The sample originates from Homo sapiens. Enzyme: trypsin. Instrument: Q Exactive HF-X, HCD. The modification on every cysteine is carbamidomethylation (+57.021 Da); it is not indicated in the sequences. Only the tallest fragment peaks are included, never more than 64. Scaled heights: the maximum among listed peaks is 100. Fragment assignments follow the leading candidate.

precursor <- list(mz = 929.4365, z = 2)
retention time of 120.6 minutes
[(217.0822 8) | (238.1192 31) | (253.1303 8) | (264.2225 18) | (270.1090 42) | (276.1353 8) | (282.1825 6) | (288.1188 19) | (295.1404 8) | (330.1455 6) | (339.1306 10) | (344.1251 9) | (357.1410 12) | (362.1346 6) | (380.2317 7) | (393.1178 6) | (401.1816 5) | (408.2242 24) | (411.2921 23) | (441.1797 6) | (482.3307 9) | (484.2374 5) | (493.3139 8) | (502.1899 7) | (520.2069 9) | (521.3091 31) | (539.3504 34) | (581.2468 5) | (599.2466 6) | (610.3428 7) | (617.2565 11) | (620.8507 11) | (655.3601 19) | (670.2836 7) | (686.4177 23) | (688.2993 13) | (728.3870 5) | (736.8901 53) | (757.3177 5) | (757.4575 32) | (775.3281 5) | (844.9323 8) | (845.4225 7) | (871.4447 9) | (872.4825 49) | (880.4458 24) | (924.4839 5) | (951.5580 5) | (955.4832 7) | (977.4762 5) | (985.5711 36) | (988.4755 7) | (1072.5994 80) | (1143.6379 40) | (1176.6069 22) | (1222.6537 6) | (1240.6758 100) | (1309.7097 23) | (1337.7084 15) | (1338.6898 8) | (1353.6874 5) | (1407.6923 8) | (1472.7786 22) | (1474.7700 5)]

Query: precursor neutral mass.
The m/z less the proton mass (1.00728), all multiplied by 2, is 1856.858 Da.

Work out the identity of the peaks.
{"internal SE": 217.0822, "y2": 264.2225, "b3-H2O": 270.1090, "internal AFG": 276.1353, "b3": 288.1188, "y3": 411.2921, "y4": 482.3307, "b5-H3PO4": 520.2069, "y5": 539.3504, "b6-H3PO4": 617.2565, "y12++": 620.8507, "y13-H3PO4++": 655.3601, "y6": 686.4177, "b7-H3PO4": 688.2993, "y14-H3PO4++": 736.8901, "y7": 757.4575, "b8-H3PO4": 775.3281, "y16-H3PO4++": 844.9323, "y8": 872.4825, "parent-H3PO4++": 880.4458, "y9": 985.5711, "y10": 1072.5994, "y11": 1143.6379, "y13-H3PO4": 1309.7097, "y13": 1407.6923, "y14-H3PO4": 1472.7786}

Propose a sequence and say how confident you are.
1) ASEYS[Phospho]PASLDAFGAFLK[Label:2H(4)]: 0.99

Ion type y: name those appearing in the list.
y2, y3, y4, y5, y6, y7, y8, y9, y10, y11, y12 and y13.